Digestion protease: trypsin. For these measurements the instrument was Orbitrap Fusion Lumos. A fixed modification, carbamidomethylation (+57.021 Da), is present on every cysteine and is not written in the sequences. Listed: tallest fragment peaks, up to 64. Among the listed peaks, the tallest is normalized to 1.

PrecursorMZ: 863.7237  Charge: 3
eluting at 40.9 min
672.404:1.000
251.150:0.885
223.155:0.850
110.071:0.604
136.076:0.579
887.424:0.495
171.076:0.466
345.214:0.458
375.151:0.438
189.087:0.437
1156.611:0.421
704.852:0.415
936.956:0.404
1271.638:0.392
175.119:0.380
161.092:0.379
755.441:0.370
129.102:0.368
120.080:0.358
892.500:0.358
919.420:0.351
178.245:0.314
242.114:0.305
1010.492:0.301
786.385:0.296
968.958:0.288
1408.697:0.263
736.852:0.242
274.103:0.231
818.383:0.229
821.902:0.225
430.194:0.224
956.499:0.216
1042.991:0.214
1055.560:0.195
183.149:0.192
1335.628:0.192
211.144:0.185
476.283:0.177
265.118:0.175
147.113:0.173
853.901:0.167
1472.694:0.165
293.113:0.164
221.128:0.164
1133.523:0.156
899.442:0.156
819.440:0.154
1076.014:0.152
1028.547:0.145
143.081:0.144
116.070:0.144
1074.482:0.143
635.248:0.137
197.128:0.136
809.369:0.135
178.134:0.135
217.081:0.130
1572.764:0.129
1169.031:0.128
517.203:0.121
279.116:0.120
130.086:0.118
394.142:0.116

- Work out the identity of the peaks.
  y1+ +R = 175.119 | y4+ +SIT = 476.283 | y6+ +PV = 672.404 | y7+ +M[Oxidation] = 819.440 | y8+ +H = 956.499 | y11+ +DTY = 1335.628 | y12+ +H = 1472.694 | y12++ = 736.852 | y13++ +Y = 818.383 | y14++ +A = 853.901 | y15++ +M = 919.420 | y16++ +V = 968.958 | b2+ +TS = 189.087 | b4+ +AD = 375.151 | y7-CH4SO+ = 755.441 | y8-CH4SO+ = 892.500 | y9-CH4SO+ = 1055.560 | y10-CH4SO+ = 1156.611 | y11-CH4SO+ = 1271.638 | y12-CH4SO+ = 1408.697 | y12-CH4SO++ = 704.852 | y13-CH4SO++ = 786.385 | y14-CH4SO++ = 821.902 | y15-CH4SO++ = 887.424 | y16-CH4SO++ = 936.956 | b2-H2O+ = 171.076 | b3-H2O+ = 242.114 | b6-H2O+ = 635.248 | a2+ = 161.092 | internal PV = 197.128 | internal DT = 217.081 | internal TY = 265.118 | internal SAD = 274.103 | internal MF = 279.116 | internal DMF = 394.142 | internal YHDT = 517.203 | imm H = 110.071 | imm F = 120.080 | imm Y = 136.076

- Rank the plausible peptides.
  1. TSADMFVMAYHDTYHM[Oxidation]PVSITR (confidence 0.99)

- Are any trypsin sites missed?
  No site was missed.

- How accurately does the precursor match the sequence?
  Error -0.2 ppm vs. calculated m/z 863.7239.

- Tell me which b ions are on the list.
  b2 and b4.

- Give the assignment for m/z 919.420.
  You are looking at y15++ at m/z 919.420, which corresponds to the last 15 residues (MAYHDTYHMPVSITR), charge 2+.